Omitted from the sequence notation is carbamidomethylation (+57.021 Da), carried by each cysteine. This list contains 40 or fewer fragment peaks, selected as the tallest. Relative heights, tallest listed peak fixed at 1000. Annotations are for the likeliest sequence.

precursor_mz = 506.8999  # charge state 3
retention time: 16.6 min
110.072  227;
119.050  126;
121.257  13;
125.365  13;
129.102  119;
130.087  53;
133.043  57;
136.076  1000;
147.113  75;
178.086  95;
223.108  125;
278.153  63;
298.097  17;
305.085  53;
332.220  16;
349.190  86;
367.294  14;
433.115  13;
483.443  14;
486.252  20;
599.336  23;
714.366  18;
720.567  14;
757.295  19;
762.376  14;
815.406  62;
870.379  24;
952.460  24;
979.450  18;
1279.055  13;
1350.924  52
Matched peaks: y1 +K at 147.113, y2 +M at 278.153, y3 +A at 349.190, y4 +H at 486.252, y5 +L at 599.336, y6 +D at 714.366, y7 +T at 815.406, y8 +H at 952.460, y1-H2O at 129.102, y1-NH3 at 130.087, a2 at 223.108, internal CH at 298.097, immonium H at 110.072, immonium C(cam) at 133.043, immonium Y at 136.076
Rank 1: YSGVCHTDLHAMK, near certain
PTMs: only the fixed ones | Elemental formula: C64H99N19O20S2 | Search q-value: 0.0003 | Observed mass: 1517.678 Da | Order not fixed by the main ion series: Y1-C5

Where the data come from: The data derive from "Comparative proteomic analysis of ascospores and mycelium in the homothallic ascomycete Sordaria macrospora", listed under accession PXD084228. The material is from Sordaria macrospora. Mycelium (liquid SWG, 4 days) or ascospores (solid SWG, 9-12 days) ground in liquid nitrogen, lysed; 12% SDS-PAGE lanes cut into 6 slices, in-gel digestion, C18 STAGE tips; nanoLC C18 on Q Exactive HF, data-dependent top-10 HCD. Sample conditions: genotype: wild type; medium: SWG medium. The peptides come from proteins digested with trypsin. Fragmentation: HCD; instrument: Q Exactive HF.